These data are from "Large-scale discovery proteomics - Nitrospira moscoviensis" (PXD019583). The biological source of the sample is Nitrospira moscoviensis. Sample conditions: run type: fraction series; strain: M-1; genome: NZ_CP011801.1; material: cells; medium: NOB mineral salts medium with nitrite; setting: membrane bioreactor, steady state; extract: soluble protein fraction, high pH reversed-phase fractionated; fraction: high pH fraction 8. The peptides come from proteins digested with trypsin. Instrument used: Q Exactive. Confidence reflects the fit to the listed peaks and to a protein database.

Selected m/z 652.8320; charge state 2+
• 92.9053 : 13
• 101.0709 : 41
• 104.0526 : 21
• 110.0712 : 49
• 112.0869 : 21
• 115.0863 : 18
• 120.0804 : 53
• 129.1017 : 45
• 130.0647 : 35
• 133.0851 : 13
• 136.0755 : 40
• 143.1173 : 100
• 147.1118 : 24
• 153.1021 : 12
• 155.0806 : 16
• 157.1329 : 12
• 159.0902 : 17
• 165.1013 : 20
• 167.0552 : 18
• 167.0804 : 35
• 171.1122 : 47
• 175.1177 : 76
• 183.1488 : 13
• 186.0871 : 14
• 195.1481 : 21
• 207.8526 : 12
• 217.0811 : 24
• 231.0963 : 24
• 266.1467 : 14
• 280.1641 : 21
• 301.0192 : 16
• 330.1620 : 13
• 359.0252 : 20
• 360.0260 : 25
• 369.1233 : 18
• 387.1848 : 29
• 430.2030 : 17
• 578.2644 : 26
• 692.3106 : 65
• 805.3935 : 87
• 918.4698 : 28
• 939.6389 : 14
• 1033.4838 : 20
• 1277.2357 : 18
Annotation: 104.0526 is immonium M, 112.0869 is immonium R-NH3, 143.1173 is a2, 153.1021 is b2-H2O, 171.1122 is b2, 175.1177 is y1, 217.0811 is internal-TD, 330.1620 is internal-ITD, 387.1848 is b4, 430.2030 is y4-NH3, 578.2644 is y5, 692.3106 is y6, 805.3935 is y7, 918.4698 is y8
Rank 1: GITDILNMNGTR, 99%
PTMs: none
Mass error: -4.6 ppm
Explained intensity: 45%
Protein's organism: Nitrospira moscoviensis
Precursor neutral mass: 1303.649 Da
Order not shown by the fragments: G1-I2, T3-D4, M8-T11